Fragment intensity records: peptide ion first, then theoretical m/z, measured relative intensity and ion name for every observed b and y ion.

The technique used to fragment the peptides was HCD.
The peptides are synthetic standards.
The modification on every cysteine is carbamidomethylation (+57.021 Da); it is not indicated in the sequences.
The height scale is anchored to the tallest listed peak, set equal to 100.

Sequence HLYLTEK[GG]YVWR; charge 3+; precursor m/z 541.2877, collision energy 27
175.1190 14 y1
251.1503 25 b2
312.1686 5 y4^2
361.1983 39 y2
414.2136 16 b3
433.2376 28 y5^2
460.2667 50 y3
497.7589 5 y6^2
500.2665 20 b7^2
527.2977 27 b4
548.2827 5 y7^2
581.7982 7 b8^2
623.3300 100 y4
628.3453 15 b5
631.3324 4 b9^2
686.3564 6 y9^2
724.3721 3 b10^2
757.3879 25 b6
865.4679 27 y5
994.5105 7 y6
999.5258 6 b7
1095.5582 3 y7

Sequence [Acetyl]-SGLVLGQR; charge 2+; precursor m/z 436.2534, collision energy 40
175.1190 46 y1
187.0713 3 b2
300.1554 39 b3
303.1775 5 y2
360.1990 61 y3
399.2238 2 b4
473.2831 100 y4
572.3515 75 y5
685.4355 3 y6
742.4570 5 y7

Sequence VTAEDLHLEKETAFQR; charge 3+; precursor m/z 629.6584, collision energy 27
175.1190 3 y1
201.1234 16 b2
303.1775 1 y2
440.2378 1 y7^2
450.2459 2 y3
504.7591 1 y8^2
521.2831 3 y4
561.3011 2 y9^2
622.3307 5 y5
629.3141 20 b6
629.8306 18 y10^2
686.3726 37 y11^2
743.8860 13 y12^2
751.3734 5 y6
808.4073 22 y13^2
843.9259 100 y14^2
879.4570 4 b8
894.4498 58 y15^2
1008.5109 6 y8
1121.5950 4 y9
1258.6538 2 y10

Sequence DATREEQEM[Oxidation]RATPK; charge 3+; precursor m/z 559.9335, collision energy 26
147.1128 1 y1
187.0713 4 b2
244.1656 33 y2
345.2133 1 y3
360.1971 20 y6^2
415.6856 2 b7^2
424.7184 1 y7^2
488.7477 12 y8^2
553.2690 6 y9^2
573.2627 4 b5
617.7902 2 y10^2
631.7751 1 b10^2
667.2937 6 b11^2
702.3053 8 b6
717.8175 100 b12^2
746.3646 5 y12^2
766.3439 2 b13^2
959.4065 9 b8

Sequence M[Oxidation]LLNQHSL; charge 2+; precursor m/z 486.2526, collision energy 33
110.0706 70 imm H
219.1339 30 y2
261.1267 52 b2
356.1928 100 y3
374.2108 43 b3
598.2944 68 y5
616.3123 19 b5
711.3784 93 y6

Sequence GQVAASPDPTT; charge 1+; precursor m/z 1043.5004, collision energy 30
186.0873 16 b2
221.1132 4 y2
285.1557 16 b3
318.1660 100 y3
356.1928 13 b4
427.2299 11 b5
433.1929 11 y4
514.2620 17 b6
530.2457 95 y5
617.2777 39 y6
688.3148 5 y7
726.3417 3 b8
759.3519 3 y8
858.4203 2 y9
924.4421 3 b10

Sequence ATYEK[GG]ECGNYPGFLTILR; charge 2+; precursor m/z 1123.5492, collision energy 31
175.1190 13 y1
288.2030 11 y2
336.1554 2 b3
401.2871 10 y3
465.1980 5 b4
502.3347 18 y4
615.4188 12 y5
707.3359 9 b5
762.4872 5 y6
819.5087 7 y7
836.3785 5 b6
891.4538 9 y14^2
916.5615 100 y8
996.4091 6 b7
1037.5067 5 y16^2
1053.4305 4 b8
1079.6248 25 y9
1167.4735 4 b9
1250.6892 26 y11
1330.5369 9 b10
1410.7198 29 y12
1539.7625 20 y13
1781.9003 4 y14

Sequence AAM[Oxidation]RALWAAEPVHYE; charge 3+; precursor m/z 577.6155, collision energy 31
143.0815 14 b2
148.0604 9 y1
259.1312 5 b5^2
311.1237 9 y2
315.6732 7 b6^2
322.6556 27 y5^2
408.7129 35 b7^2
444.2314 46 b8^2
446.2180 7 b4
448.1827 58 y3
458.2140 1 y8^2
479.7500 9 b9^2
517.2551 14 b5
544.2713 2 b10^2
547.2511 6 y4
630.3392 57 b6
644.3038 100 y5
721.3647 3 y12^2
773.3464 17 y6
794.8824 4 y13^2
816.4185 30 b7
830.4011 2 y14^2
844.3835 38 y7
887.4556 21 b8
915.4207 24 y8
958.4927 11 b9
1087.5353 3 b10
1101.5000 4 y9

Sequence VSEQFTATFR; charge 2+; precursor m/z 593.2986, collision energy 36
175.1190 21 y1
187.1077 17 b2
316.1503 3 b3
322.1874 12 y2
423.2350 24 y3
444.2089 3 b4
494.2722 39 y4
595.3198 84 y5
742.3882 100 y6
870.4468 50 y7
999.4894 31 y8
1086.5215 43 y9

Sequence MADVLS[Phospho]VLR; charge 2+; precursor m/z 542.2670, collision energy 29
175.1190 29 y1
203.0849 74 b2
288.2030 14 y2
318.1118 100 b3
387.2714 19 y3
554.2698 38 y4
667.3539 23 y5
766.4222 21 y6
881.4492 76 y7
952.4863 60 y8

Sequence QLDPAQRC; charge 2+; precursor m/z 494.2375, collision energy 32
179.0485 3 y1
242.1499 4 b2
316.1527 29 y5^2
335.1496 6 y2
357.1768 3 b3
373.6661 3 y6^2
405.2169 4 b7^2
463.2082 12 y3
534.2453 17 y4
631.2980 100 y5
746.3250 24 y6
859.4091 3 y7

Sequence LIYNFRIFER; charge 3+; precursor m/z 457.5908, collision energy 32
175.1190 12 y1
227.1754 3 b2
434.2454 2 y6^2
451.2299 4 y3
491.2669 7 y7^2
564.3140 7 y4
572.7985 100 y8^2
629.3406 37 y9^2
807.4512 1 b6

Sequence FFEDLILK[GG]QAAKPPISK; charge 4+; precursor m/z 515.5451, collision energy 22
147.1128 1 y1
234.1448 1 y2
271.1708 3 y5^2
295.1441 10 b2
370.7369 1 y7^2
394.5715 3 y10^3
406.2554 2 y8^2
424.1867 2 b3
432.2662 23 y11^3
444.2816 1 y4
469.9609 11 y12^3
470.2847 16 y9^2
507.6556 10 y13^3
539.2136 13 b4
541.3344 7 y5
545.9979 3 y14^3
589.0121 26 y15^3
591.3537 36 y10^2
638.0349 31 y16^3
638.3559 30 b16^3
647.8957 100 y11^2
652.2977 30 b5
704.4377 12 y12^2
740.4665 1 y7
760.9798 1 y13^2
765.3818 9 b6
818.4932 4 y14^2